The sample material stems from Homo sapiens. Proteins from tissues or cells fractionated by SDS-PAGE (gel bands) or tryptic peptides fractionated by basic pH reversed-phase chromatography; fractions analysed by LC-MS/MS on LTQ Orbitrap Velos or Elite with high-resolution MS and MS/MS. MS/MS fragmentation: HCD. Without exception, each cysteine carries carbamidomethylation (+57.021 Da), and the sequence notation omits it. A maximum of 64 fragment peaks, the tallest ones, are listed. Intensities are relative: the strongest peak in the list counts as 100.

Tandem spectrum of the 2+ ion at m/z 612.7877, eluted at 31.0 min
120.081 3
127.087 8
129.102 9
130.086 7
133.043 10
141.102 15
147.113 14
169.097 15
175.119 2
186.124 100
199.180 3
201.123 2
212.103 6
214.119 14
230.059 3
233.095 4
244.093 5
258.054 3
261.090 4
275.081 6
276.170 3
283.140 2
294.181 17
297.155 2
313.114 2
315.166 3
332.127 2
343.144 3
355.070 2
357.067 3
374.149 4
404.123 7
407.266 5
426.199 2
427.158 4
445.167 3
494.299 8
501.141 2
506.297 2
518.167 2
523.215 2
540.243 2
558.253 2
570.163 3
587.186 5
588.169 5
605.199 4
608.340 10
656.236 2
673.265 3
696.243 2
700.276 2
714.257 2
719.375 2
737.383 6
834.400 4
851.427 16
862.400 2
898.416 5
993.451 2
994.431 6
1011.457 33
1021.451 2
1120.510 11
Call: NVCNENSLFK [very high, 99%]
Elemental formula: C51H81N15O18S
Calculated mass: 1223.5605 Da
Intensity explained: 68%
Source protein: Clathrin heavy chain 1 (CLTC, Q00610)
Position in protein: 932-941
Species: Homo sapiens
Precursor neutral mass: 1223.561 Da
Order taken from the database: N1-V2
Labelled peaks: a2+ = 186.12; y8+ = 1011.46; y2+ = 294.18; y7+ = 851.43; y1+ = 147.11; b2+ = 214.12; imm. C(cam) = 133.04; y5+ = 608.34; y1-H2O+ = 129.10; y4+ = 494.30; int(CNE) = 404.12; y1-NH3+ = 130.09; y8-NH3+ = 994.43; int(CN) = 275.08; y6+ = 737.38; y3+ = 407.27; int(NE) = 244.09; b3+ = 374.15; y7-NH3+ = 834.40; imm. F = 120.08; y2-H2O+ = 276.17; int(NENS) = 445.17; int(NSL) = 315.17; b6-NH3+ = 714.26; y6-H2O+ = 719.38; int(CNEN) = 518.17; int(SL) = 201.12; y8-H2O+ = 993.45; int(NSL-H2O) = 297.16